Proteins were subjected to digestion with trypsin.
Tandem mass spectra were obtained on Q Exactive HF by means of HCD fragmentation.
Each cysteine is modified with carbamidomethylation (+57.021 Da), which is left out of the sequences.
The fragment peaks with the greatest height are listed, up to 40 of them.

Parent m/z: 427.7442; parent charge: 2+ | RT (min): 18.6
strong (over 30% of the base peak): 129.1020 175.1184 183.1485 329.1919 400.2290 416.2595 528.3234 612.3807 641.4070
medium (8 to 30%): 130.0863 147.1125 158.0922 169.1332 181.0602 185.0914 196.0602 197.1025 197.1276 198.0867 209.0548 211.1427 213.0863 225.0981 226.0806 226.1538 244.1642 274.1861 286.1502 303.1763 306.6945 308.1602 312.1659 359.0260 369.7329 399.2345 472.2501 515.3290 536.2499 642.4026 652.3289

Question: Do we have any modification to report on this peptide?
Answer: No, none to report.

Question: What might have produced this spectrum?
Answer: QNPVIQR, 0.99

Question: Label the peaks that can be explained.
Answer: 612.3807 [y(5)] | 175.1184 [y(1)] | 416.2595 [y(3)] | 515.3290 [y(4)] | 225.0981 [b(2)-H2O] | 303.1763 [y(2)] | 226.0806 [b(2)-NH3] | 306.6945 [y(5)++] | 312.1659 [a(3)] | 286.1502 [y(2)-NH3] | 158.0922 [y(1)-NH3] | 399.2345 [y(3)-NH3]